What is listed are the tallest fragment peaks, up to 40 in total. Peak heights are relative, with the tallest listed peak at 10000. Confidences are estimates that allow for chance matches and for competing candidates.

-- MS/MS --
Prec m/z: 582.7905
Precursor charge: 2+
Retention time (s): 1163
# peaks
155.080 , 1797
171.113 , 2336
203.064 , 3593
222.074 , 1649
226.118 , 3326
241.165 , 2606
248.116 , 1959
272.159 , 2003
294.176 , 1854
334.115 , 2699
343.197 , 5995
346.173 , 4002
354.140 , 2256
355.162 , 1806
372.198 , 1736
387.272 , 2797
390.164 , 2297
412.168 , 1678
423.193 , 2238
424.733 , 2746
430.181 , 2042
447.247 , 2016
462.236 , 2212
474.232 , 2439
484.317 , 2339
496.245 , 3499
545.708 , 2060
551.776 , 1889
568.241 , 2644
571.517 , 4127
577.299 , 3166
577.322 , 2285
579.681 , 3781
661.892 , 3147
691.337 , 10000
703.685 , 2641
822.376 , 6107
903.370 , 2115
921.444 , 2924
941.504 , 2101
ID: ATAVMPDGQFK
P(correct): 90%
Elemental formula: C51H81N13O16S
Monoisotopic mass: 1163.5645 Da
Cleavages seen: 4 of 10
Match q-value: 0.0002
Protein's organism: Homo sapiens
Residues the ladder does not order: A1-A3, P6-Q9, F10-K11
Peak annotations: 294.176 [y_2+]; 691.337 [y_6+]; 346.173 [y_6++]; 822.376 [y_7+]; 921.444 [y_8+]; 343.197 [b_4+]; 474.232 [b_5+]; 462.236 [y_4-NH3+]; 155.080 [b_2-H2O+]; 226.118 [b_3-H2O+]; 272.159 [internal TAV]

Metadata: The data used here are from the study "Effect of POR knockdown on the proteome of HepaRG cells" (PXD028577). This sample is of Homo sapiens origin. Sample details: strain: HepaRG; material: differentiated HepaRG cells; genotype: vector control. The protease here was trypsin. MS/MS acquired on 6550 iFunnel Q-TOF LC/MS.